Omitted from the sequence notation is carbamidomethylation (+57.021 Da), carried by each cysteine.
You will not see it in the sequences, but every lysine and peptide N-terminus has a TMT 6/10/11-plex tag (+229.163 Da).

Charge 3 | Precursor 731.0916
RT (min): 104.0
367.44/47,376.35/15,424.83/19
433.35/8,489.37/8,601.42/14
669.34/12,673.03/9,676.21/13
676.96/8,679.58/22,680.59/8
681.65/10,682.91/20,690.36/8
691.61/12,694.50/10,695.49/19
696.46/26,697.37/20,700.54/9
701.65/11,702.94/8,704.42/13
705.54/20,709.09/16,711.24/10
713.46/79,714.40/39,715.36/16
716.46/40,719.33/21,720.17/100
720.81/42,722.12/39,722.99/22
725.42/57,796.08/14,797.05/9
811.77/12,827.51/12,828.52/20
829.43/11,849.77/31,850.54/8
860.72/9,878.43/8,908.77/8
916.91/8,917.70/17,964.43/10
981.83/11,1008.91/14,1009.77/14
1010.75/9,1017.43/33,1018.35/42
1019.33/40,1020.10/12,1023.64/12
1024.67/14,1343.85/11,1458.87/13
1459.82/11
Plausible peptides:
- ELELLGGWTDDKK, firm, 99%
Modified residues: only the fixed ones; Theoretical neutral mass: 2190.2505 Da; Mass error: +1.1 ppm; Protein: SH3 domain-binding protein 4 (SH3BP4, Q9P0V3); Residues: 138-150; Neutral mass: 2190.253 Da
Assigned peaks: 725.42 p-H2O+++, 367.44 y2++, 720.81 b11-H2O++, 716.46 y2-NH3+, 696.46 b4-H2O+, 682.91 y8++, 424.83 y3++, 376.35 y1+, 601.42 b3+, 796.08 y10++, 1458.87 b11+, 827.51 b5+, 1343.85 b10+, 1459.82 b11+ isotope, 860.72 y11++, 916.91 y12++, 908.77 b12++

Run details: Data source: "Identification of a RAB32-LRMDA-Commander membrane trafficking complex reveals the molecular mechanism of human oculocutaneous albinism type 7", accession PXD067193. The biological source of the sample is Homo sapiens. The study identifies LRMDA as a Commander (Retriever) binding protein that links Commander to RAB32, and tests its role in melanosome biogenesis and oculocutaneous albinism type 7. GFP-trap interactomes of GFP-LRMDA (wild type and point mutants) versus GFP in RPE1-hTERT cells, and of GFP-VPS26C in MNT1 melanocytes, were quantified with TMT multiplexed proteomics. The sample was digested using trypsin. Method used for fragmentation: CID. Fragments were measured at unit resolution, so match them within 0.5 m/z.